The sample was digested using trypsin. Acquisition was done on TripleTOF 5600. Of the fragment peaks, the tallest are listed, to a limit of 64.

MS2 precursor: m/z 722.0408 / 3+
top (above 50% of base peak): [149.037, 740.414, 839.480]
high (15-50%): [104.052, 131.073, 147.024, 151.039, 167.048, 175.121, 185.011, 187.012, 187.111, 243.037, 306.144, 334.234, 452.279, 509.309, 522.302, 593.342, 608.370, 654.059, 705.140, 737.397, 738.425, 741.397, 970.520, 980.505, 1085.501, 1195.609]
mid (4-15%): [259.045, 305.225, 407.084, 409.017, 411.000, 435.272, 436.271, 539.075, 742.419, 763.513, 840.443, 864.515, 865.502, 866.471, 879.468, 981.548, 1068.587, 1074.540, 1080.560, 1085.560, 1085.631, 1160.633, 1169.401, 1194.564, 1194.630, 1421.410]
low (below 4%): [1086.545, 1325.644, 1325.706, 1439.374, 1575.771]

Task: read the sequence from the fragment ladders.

A neutral mass of 2163.101 Da follows from the precursor at m/z 722.0408 with charge 3+.

With water plus a proton (19.018) as the starting point, the y ladder from the C-terminus reads:
y1 175.121: +156.103 = R
y3 435.272: +260.151 = a gap, perhaps F + L/I
y4 522.302: +87.030 = S
y5 593.342: +71.040 = A
y6 740.414: +147.072 = F
y7 839.480: +99.066 = V
y8 970.520: +131.040 = M
y9 1085.560: +115.040 = D
From the final y ion to the whole peptide (MH+): 1078.55 = a gap that this step does not resolve

Reading the b ions from the N-terminus, with a proton (1.007) as the start:
b1 452.279: +451.272 = F with the terminal +304.21
b2 509.309: +57.030 = G
b3 608.370: +99.061 = V
b? 980.505: +372.135 = a gap that this step does not resolve
b? 1325.644: +345.139 = a gap that this step does not resolve

b 980.505 plus y 1085.560 differs from the neutral mass plus two protons by 99.05 = V

From these steps alone: (itraq8)-FGV[372.135]VDMVFAS[260.151]R.

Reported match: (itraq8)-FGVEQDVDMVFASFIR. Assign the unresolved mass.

372.135 = EQD (calculated 372.128)
260.151 = FI (calculated 260.152)
Total: 2163.098 Da calculated, 2163.101 Da from the precursor.

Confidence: 0.99
Fragment assignments: y6 (740.414), y7 (839.480), y4 (522.302), b6 (980.505), b1 (452.279), y5 (593.342), y1 (175.121), y8 (970.520), b3 (608.370), Imm-M (104.052), b2 (509.309), internal FAS (306.144), y9 (1085.560), y3 (435.272), b9 (1325.644)